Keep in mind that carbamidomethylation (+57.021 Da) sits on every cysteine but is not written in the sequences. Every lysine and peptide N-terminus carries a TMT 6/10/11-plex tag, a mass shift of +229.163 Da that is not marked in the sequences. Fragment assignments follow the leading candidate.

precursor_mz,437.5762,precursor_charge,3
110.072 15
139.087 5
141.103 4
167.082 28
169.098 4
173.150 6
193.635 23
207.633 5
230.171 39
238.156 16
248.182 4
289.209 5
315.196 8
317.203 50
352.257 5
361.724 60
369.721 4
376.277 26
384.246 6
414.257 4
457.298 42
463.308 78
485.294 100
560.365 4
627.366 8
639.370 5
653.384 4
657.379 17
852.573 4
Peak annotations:
376.28: y1
463.31: y2
560.37: y3
317.20: b1
414.26: b2
485.29: b3
315.20: y4-98^2+
653.38: b5-98
289.21: a1
457.30: a3
141.10: PA-28 internal
169.10: PA internal
230.17: intact tag
Suggested sequence: SPAVS[Phospho]PSK
Estimated confidence: near certain
Mods: phosphorylation on S5 | Monoisotopic mass: 1309.7049 Da | Precursor mass error: +1.5 ppm | Explained intensity: 64% | Cleavages seen: 6 of 7 | Protein's organism: Mus musculus | Order not fixed by the main ion series: V4-S5

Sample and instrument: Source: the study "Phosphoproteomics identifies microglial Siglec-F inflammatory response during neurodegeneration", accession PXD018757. Species sampled: Mus musculus. The sample: method: TMT labelled, phosphopeptide enrichment, LC-MS/MS. Digest: trypsin. The experiment used HCD for fragmentation.